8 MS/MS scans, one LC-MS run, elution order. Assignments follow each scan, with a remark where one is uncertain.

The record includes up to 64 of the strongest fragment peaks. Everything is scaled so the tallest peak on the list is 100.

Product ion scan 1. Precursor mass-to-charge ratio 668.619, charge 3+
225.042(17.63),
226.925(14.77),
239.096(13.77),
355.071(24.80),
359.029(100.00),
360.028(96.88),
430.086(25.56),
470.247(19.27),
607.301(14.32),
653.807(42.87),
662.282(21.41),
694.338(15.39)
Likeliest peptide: EGEDEHPQC[+57.0215]LNSHSHAR as its M+1 isotope
How sure: 90%
Protein: Leukocyte immunoglobulin-like receptor subfamily A member 3 (LILRA3, Q8N6C8)
Protein positions: 159-175
Neutral mass: 2002.835 Da (M+1 peak)
Peak labels: 470.247 = y4; 607.301 = y5; 694.338 = y6; 653.807 = y11++; 662.282 = precursor-H2O+++

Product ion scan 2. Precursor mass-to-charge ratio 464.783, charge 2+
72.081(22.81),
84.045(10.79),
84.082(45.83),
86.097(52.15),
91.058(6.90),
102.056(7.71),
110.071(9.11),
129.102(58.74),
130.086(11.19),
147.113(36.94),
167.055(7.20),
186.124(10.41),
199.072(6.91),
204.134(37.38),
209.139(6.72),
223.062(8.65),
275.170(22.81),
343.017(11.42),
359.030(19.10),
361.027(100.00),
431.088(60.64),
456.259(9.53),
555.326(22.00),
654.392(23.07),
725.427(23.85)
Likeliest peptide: ARVQ[+0.9840]VVAGK
How sure: 95%
Protein: Kininogen-1 (KNG1, P01042)
Protein positions: 307-315
Neutral mass: 927.551 Da
Peak labels: 147.113 = y1; 204.134 = y2; 275.170 = y3; 456.259 = b4; 555.326 = b5; 654.392 = b6; 725.427 = b7; 129.102 = y1-H2O; 130.086 = y1-NH3; 186.124 = y2-H2O; 72.081 = imm V; 84.082 = imm K-NH3

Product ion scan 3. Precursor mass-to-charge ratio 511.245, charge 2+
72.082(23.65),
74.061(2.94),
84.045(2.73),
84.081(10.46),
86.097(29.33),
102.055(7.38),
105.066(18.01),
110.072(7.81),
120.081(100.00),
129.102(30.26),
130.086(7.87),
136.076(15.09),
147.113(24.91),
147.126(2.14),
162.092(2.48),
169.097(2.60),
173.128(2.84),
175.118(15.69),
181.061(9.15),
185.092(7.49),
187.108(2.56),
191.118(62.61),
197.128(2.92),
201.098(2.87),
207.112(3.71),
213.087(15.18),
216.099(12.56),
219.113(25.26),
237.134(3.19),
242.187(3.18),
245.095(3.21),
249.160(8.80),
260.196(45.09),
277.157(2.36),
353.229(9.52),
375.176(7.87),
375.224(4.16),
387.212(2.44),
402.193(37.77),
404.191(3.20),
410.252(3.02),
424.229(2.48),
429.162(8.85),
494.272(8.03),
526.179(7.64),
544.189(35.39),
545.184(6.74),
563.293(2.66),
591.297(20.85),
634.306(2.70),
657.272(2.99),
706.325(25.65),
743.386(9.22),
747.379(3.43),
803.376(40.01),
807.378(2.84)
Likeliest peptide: FAPDTDDLK
How sure: 99%
Protein: Complement C3 (C3, P01024)
Protein positions: 1411-1419
Neutral mass: 1020.475 Da
Peak labels: 147.113 = y1; 260.196 = y2; 375.224 = y3; 591.297 = y5; 706.325 = y6; 803.376 = y7; 402.193 = y7++; 219.113 = b2; 129.102 = y1-H2O; 130.086 = y1-NH3; 242.187 = y2-H2O; 191.118 = a2; 169.097 = int AP; 185.092 = int PD-CO; 213.087 = int PD; 429.162 = int PDTD; 544.189 = int PDTDD; 657.272 = int PDTDDL; 74.061 = imm T; 84.081 = imm K-NH3; 86.097 = imm L/I; 120.081 = imm F

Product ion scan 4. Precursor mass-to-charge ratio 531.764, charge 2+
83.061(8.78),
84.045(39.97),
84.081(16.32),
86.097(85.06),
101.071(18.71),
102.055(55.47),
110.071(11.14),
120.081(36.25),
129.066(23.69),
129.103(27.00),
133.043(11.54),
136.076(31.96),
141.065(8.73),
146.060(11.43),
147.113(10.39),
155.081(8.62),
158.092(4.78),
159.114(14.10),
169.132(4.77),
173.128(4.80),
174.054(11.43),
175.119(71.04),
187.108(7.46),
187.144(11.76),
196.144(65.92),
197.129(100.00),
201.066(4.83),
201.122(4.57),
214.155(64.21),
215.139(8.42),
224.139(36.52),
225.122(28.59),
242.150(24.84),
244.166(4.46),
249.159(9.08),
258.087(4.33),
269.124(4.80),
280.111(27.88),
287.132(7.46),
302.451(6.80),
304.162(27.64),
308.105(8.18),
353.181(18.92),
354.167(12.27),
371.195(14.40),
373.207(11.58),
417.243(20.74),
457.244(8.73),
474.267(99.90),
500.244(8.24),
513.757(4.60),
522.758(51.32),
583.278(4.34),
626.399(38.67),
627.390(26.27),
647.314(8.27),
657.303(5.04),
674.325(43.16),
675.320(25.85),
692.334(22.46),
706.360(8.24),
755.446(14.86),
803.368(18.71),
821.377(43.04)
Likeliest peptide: QLEW[+31.9898]GLER
How sure: 90%
Protein: Complement component C6 (C6, P13671)
Protein positions: 842-849
Neutral mass: 1061.513 Da
Peak labels: 175.119 = y1; 304.162 = y2; 417.243 = y3; 474.267 = y4; 692.334 = y5; 821.377 = y6; 242.150 = b2; 371.195 = b3; 158.092 = y1-NH3; 287.132 = y2-NH3; 457.244 = y4-NH3; 674.325 = y5-H2O; 803.368 = y6-H2O; 224.139 = b2-H2O; 225.122 = b2-NH3; 353.181 = b3-H2O; 354.167 = b3-NH3; 101.071 = a1; 214.155 = a2; 522.758 = precursor-H2O++; 84.045 = imm E-H2O; 86.097 = imm L/I; 102.055 = imm E

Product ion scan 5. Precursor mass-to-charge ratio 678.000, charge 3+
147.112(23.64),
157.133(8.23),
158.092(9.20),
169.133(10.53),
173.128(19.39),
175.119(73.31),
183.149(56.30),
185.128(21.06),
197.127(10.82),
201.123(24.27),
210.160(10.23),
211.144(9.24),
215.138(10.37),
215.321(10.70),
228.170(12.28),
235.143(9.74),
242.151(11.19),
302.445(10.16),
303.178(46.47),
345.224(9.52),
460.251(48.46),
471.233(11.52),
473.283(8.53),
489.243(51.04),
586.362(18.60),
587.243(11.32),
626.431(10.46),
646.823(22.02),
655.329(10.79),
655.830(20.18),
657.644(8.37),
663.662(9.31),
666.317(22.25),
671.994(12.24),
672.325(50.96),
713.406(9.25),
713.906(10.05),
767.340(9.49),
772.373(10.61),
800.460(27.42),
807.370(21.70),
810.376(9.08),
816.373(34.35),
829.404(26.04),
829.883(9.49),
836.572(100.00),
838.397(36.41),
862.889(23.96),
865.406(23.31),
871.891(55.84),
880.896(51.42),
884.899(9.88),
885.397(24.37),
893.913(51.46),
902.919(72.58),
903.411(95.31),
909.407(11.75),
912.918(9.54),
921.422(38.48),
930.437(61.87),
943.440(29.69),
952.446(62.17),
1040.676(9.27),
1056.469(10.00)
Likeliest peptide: not identified
Neutral mass: 2030.978 Da

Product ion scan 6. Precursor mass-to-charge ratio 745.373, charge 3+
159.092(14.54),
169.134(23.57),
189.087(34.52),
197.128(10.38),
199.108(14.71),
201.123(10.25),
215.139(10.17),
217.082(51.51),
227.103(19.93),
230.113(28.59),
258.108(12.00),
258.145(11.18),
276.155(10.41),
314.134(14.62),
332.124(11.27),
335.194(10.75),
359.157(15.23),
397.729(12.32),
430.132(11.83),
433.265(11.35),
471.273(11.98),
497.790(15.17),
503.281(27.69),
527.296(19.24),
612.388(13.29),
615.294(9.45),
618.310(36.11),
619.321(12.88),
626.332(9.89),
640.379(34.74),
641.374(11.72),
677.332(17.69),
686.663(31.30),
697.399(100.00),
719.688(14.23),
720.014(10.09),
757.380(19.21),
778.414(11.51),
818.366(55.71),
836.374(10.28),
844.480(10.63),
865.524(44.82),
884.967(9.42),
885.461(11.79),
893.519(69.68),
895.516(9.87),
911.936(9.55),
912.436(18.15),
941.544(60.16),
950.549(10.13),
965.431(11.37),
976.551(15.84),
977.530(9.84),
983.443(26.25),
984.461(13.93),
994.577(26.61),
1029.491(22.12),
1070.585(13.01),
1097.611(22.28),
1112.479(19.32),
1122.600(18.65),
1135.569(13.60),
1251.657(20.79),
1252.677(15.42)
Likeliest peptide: LREQLGPVTQEFW[+31.9898]DNLEK
How sure: 90%
Protein: Apolipoprotein A-I (APOA1, P02647)
Protein positions: 84-101
Neutral mass: 2233.097 Da
Peak labels: 276.155 = y2; 503.281 = y4; 618.310 = y5; 836.374 = y6; 983.443 = y7; 1112.479 = y8; 527.296 = b4; 640.379 = b5; 697.399 = b6; 397.729 = b7++; 893.519 = b8; 994.577 = b9; 497.790 = b9++; 1251.657 = b11; 626.332 = b11++; 258.145 = y2-H2O; 818.366 = y6-H2O; 965.431 = y7-H2O; 976.551 = b9-H2O; 977.530 = b9-NH3; 865.524 = a8; 169.134 = int PV-CO; 197.128 = int PV; 201.123 = int VT; 230.113 = int TQ; 258.108 = int EQ; 359.157 = int TQE; 159.092 = imm W

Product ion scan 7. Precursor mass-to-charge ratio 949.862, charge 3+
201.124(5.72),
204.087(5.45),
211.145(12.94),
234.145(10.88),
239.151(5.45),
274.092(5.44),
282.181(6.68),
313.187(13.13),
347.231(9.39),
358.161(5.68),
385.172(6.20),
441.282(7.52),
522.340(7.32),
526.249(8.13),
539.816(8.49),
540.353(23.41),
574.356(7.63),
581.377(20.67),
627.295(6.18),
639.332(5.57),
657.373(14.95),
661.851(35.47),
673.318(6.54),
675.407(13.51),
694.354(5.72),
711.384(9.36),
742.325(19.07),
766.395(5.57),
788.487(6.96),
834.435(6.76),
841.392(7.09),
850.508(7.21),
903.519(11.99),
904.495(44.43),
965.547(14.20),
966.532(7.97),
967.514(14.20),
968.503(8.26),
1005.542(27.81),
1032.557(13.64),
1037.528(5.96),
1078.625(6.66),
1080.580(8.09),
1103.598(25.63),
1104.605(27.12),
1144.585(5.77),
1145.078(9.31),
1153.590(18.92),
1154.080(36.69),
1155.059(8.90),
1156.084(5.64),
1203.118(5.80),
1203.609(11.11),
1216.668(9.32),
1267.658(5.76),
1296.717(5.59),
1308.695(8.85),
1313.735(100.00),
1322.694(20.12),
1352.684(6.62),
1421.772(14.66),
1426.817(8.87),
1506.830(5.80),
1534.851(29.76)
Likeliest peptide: not identified
Neutral mass: 2846.564 Da

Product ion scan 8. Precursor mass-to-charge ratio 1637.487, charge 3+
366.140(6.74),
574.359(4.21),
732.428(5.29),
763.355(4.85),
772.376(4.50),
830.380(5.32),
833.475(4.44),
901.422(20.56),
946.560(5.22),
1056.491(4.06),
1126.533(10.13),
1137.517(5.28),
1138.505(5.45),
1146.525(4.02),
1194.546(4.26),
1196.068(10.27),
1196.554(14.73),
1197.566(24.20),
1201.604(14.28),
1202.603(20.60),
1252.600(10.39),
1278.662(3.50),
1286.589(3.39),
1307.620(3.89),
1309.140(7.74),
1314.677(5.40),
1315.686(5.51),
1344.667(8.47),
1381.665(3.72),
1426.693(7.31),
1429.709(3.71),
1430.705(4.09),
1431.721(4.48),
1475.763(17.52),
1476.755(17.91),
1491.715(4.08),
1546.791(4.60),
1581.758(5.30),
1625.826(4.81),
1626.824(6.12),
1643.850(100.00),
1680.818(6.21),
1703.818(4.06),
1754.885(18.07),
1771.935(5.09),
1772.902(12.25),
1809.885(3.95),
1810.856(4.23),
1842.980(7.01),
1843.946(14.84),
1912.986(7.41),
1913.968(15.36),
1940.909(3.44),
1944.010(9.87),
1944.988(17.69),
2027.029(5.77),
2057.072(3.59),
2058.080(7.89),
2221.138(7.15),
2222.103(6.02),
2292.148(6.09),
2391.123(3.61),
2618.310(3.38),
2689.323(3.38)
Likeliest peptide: FLEQQNQVLQTKWELLQQVDTSTRTHNLEPYFESFIN[+0.9840]NLR as its M+2 isotope
How sure: 15%
Could also be: FLEQQNQVLQTKWELLQQVDTSTRTHNLEPYFESFINN[+0.9840]LR as its M+2 isotope, 10%; FLEQQNQVLQTKWELLQQVDTSTRTHNLEPYFESFINNLR as its M+3 isotope, 5%
Deamidation and a 13C precursor both add about 1 Da.
Neutral mass: 4909.439 Da (M+2 peak)
Peak labels, taking the likeliest candidate: 1643.850 = b13; 1772.902 = b14; 1754.885 = b29++; 1286.589 = y10-NH3; 1625.826 = b13-H2O; 1626.824 = b13-NH3

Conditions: The sample under study is from Homo sapiens. Plasma depleted of six abundant proteins (Hu6 affinity cartridge), short SDS-PAGE migration, single band excised, trypsin digestion, label-free LC-MS/MS on Q Exactive HF. Conditions of this sample: material: depleted plasma; treatment: adalimumab; clinical group: axial spondyloarthritis, responder. Enzyme used for proteolysis: trypsin. The instrument was Q Exactive HF.